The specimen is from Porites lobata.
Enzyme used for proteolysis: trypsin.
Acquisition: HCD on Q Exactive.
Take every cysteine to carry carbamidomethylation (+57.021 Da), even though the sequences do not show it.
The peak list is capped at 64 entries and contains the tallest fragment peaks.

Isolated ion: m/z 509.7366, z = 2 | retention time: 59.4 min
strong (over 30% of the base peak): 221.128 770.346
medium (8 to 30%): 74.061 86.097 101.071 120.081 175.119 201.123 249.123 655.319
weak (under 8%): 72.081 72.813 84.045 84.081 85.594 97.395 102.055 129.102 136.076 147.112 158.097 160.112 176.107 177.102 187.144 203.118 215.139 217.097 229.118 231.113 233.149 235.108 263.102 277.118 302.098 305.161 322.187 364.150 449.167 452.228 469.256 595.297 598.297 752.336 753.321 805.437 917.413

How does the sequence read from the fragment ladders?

The precursor ion (m/z 509.7366, charge 2+) has a neutral mass of 1017.459 Da.

Start at 19.018 (water plus a proton) and follow the y series from the C-terminus:
y1 175.119: +156.101 = R
y2 322.187: +147.068 = F
y3 469.256: +147.069 = F
y4 598.297: +129.041 = E
y5 655.319: +57.022 = G
y6 770.346: +115.027 = D
y7 917.413: +147.067 = F
Interval from the last y ion to the full peptide (MH+): 101.05 = T

Stepping through the b ions from the N-terminus, beginning from a proton (1.007):
b2 249.123: +248.116 = a gap consistent with F + T
b3 364.150: +115.027 = D

The peptide matched here is TFDGEFFR; its mass is calculated as 1017.456 Da.

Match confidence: confident, 99%
Assigned peaks: y(1) 175.119 | y(2) 322.187 | y(3) 469.256 | y(4) 598.297 | y(5) 655.319 | y(6) 770.346 | y(7) 917.413 | b(2) 249.123 | b(3) 364.150 | y(2)-NH3 305.161 | y(3)-NH3 452.228 | y(6)-H2O 752.336 | y(6)-NH3 753.321 | b(2)-H2O 231.113 | a(1) 74.061 | a(2) 221.128 | int(FD-CO) 235.108 | int(FD) 263.102 | int(EF) 277.118 | int(DGE) 302.098 | int(FDGE) 449.167 | immonium E-H2O 84.045 | immonium E 102.055 | immonium F 120.081